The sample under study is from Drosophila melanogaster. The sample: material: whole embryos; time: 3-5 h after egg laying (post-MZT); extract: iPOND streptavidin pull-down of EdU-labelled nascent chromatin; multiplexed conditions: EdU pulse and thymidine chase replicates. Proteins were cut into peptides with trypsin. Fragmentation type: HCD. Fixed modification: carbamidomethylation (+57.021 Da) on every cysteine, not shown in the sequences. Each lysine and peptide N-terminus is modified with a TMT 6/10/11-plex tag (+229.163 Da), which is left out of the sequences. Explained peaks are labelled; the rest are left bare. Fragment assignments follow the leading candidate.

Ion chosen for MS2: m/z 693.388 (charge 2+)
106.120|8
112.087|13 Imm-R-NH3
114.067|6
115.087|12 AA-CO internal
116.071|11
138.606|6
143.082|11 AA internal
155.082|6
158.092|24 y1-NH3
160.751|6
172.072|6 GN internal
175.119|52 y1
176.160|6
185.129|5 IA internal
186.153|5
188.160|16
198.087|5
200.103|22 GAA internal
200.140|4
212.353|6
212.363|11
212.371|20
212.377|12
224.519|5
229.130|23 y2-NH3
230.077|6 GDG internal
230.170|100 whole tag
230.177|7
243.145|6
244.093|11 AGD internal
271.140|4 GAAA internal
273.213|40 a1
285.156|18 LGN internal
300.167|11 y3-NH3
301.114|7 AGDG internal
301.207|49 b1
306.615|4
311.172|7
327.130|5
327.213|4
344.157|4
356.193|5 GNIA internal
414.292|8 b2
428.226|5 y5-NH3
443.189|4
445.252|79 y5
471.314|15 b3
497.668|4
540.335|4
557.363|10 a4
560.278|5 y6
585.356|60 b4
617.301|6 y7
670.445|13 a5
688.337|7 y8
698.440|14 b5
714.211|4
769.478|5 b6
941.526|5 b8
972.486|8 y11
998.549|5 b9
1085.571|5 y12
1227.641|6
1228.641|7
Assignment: ALGNIAGDGAAAR
Probability: 0.99
Chemical formula: C55[13C]4H101N18[15N]O19 | Cleavages seen: 10 of 12 | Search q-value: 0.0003 | Protein's organism: Drosophila melanogaster | Residues whose order the peaks leave open: none